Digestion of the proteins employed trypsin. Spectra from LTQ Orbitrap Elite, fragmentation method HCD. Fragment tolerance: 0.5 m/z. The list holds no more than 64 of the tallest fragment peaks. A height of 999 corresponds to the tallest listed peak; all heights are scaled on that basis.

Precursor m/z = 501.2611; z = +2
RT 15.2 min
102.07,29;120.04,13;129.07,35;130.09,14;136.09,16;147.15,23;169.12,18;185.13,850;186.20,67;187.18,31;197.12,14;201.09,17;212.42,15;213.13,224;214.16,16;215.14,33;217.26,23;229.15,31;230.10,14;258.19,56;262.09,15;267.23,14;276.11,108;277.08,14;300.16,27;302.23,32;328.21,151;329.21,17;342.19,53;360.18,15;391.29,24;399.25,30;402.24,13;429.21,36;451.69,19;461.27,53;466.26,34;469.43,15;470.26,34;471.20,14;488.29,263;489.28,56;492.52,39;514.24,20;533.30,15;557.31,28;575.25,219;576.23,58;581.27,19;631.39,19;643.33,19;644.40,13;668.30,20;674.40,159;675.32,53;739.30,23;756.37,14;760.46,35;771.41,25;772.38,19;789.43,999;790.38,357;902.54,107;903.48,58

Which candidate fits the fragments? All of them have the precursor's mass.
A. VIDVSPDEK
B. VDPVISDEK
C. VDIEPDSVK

A fits best. Matched fragment ions of the b and y series: 12 for A, 6 for B and 7 for C.

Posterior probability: 0.99
Peak annotations:
| m/z | ion |
|---|---|
| 129.07 | y1-H2O |
| 147.15 | y1 |
| 185.13 | a2 |
| 213.13 | b2 |
| 258.19 | y2-H2O |
| 276.11 | y2 |
| 300.16 | a3 |
| 328.21 | b3 |
| 391.29 | y3 |
| 399.25 | a4 |
| 470.26 | y4-H2O |
| 488.29 | y4 |
| 489.28 | y4 M+1 |
| 557.31 | y5-H2O |
| 575.25 | y5 |
| 576.23 | y5 M+1 |
| 674.40 | y6 |
| 675.32 | y6 M+1 |
| 771.41 | y7-H2O |
| 789.43 | y7 |
| 790.38 | y7 M+1 |
| 902.54 | y8 |
| 903.48 | y8 M+1 |